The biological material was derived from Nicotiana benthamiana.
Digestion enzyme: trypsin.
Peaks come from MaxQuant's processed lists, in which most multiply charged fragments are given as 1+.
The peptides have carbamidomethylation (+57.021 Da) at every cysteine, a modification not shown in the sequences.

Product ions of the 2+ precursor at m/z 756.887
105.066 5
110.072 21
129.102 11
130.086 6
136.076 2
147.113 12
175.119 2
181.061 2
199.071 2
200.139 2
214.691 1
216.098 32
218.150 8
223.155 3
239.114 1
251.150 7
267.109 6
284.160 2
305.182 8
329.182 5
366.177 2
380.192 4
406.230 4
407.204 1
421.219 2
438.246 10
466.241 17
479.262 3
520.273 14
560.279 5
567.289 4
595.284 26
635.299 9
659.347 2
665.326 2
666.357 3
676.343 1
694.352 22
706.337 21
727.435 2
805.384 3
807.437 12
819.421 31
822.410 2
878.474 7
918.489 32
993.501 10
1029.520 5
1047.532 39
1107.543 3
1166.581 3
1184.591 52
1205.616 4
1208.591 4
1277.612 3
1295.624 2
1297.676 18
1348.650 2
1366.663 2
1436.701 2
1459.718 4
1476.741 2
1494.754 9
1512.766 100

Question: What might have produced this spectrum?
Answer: SQLHEVLADNTSAK
Certainty: very high, 99%

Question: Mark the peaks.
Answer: 110.072 immonium H, 129.102 y1-18, 130.086 y1-17, 147.113 y1, 199.071 b2-17, 200.139 y2-18, 216.098 b2, 218.150 y2, 223.155 internal-LH-28, 239.114 internal-HE-28, 251.150 internal-LH, 267.109 internal-HE, 305.182 y3, 329.182 b3, 366.177 internal-HEV, 380.192 internal-LHE, 406.230 y4, 438.246 a4, 466.241 b4, 479.262 internal-LHEV, 520.273 y5, 567.289 a5, 595.284 b5, 635.299 y6, 666.357 a6, 676.343 b6-18, 694.352 b6, 706.337 y7, 807.437 b7, 819.421 y8, 878.474 b8, 918.489 y9, 993.501 b9, 1029.520 y10-18, 1047.532 y10, 1107.543 b10, 1166.581 y11-18, 1184.591 y11, 1208.591 b11, 1277.612 b12-18, 1295.624 b12, 1297.676 y12, 1348.650 b13-18, 1366.663 b13, 1512.766 precursor

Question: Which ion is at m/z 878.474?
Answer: It is b8 at m/z 878.474: the first 8 residues (SQLHEVLA), charge 1+.